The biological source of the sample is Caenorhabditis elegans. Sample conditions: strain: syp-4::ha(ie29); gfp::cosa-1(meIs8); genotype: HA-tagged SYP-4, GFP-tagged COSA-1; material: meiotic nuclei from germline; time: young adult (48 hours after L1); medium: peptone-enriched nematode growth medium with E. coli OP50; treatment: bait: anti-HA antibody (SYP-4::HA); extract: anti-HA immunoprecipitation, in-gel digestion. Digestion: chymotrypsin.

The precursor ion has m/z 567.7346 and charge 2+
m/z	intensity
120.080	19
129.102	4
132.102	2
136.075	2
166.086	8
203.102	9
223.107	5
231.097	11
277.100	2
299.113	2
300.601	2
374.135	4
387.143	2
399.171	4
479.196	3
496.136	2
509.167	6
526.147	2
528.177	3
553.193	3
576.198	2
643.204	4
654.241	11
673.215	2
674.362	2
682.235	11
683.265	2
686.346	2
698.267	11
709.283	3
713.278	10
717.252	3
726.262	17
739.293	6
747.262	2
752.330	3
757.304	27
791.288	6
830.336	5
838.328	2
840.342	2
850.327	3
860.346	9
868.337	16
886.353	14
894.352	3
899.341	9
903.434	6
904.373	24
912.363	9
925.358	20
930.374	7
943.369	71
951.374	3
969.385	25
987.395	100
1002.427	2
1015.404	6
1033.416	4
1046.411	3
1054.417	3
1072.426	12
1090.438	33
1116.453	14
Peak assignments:
969.385 b9
904.373 y8
120.080 Imm-F
726.262 b6
698.267 a6
231.097 b2
912.363 b8
203.102 a2
166.086 y1
791.288 y7
1015.404 y9-H2O
223.107 y2
1033.416 y9
951.374 b9-H2O
894.352 b8-H2O
576.198 y5
673.215 y6-NH3
Possible peptides:
- TEITNEVSGF, carrying a calcium ion in place of two protons (+37.947 Da) at an undetermined site | 0.90
Neutral mass: 1133.455 Da